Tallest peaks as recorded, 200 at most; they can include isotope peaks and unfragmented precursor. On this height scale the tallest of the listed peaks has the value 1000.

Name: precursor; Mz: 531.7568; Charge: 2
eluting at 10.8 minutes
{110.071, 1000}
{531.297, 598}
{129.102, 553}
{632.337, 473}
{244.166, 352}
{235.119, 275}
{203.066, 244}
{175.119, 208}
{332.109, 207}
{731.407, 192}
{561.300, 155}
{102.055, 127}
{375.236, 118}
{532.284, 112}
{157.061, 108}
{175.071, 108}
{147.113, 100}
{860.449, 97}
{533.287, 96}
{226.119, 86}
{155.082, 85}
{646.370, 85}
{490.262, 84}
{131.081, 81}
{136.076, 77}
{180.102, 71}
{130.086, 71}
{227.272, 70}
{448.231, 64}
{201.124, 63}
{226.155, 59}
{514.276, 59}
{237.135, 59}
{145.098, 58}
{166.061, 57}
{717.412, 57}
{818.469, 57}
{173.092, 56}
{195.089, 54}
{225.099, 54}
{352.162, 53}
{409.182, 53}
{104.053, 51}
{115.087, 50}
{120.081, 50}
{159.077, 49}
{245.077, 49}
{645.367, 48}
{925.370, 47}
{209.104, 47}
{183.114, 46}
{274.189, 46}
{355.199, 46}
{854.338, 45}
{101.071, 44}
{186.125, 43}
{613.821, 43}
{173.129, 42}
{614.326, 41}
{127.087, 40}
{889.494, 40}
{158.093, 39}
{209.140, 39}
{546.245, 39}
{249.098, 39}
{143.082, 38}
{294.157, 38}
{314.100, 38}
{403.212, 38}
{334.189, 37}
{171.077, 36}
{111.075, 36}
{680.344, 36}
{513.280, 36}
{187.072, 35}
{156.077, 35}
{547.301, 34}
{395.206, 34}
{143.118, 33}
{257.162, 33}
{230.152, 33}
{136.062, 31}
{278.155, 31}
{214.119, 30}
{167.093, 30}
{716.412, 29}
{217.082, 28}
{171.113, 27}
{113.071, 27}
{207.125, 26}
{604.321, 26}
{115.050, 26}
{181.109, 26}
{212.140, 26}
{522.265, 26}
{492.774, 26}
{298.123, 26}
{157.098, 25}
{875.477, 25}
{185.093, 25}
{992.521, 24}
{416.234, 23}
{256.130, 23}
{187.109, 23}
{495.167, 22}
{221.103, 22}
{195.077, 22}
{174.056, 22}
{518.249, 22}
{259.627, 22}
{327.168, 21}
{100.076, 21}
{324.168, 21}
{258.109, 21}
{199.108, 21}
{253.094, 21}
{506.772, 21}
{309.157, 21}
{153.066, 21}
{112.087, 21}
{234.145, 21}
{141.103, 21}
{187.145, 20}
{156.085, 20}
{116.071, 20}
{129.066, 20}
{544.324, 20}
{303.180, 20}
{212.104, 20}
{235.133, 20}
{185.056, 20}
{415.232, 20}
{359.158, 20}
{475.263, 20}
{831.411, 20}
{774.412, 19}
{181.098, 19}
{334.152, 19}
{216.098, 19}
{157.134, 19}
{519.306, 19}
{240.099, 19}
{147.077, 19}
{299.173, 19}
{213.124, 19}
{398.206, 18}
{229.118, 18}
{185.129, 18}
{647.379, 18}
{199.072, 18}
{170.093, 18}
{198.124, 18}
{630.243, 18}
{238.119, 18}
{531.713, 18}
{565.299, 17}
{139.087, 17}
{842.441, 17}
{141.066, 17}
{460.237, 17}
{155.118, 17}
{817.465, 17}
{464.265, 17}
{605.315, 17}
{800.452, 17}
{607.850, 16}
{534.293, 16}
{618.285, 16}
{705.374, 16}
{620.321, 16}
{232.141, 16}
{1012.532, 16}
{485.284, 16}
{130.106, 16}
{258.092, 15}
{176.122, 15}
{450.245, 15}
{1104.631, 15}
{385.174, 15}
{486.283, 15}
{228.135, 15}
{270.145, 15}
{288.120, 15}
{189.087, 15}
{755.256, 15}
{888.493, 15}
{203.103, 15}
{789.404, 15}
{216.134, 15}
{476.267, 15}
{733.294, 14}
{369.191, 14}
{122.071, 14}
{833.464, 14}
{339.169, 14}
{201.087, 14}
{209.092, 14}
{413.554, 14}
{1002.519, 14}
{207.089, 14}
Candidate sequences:
1. SDEVAADTVR, almost certain
Modified residues: none; Precursor mass error: +0.1 ppm; Explained intensity: 22%; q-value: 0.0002; Precursor neutral mass: 1061.499 Da; Peptide ends: one end was not made by the enzyme
Interpreted peaks: 175.119 is y1; 274.189 is y2; 375.236 is y3; 490.262 is y4; 561.300 is y5; 632.337 is y6; 731.407 is y7; 860.449 is y8; 203.066 is b2; 332.109 is b3; 158.093 is y1-NH3; 257.162 is y2-NH3; 842.441 is y8-H2O; 185.056 is b2-H2O; 314.100 is b3-H2O; 175.071 is a2; 258.109 is int. AAD; 288.120 is int. ADT; 359.158 is int. AADT; 102.055 is immonium E; 112.087 is immonium R-NH3; 176.122 is y1+i

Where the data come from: Protein digestion was performed with trypsin. The spectra were recorded with HCD fragmentation.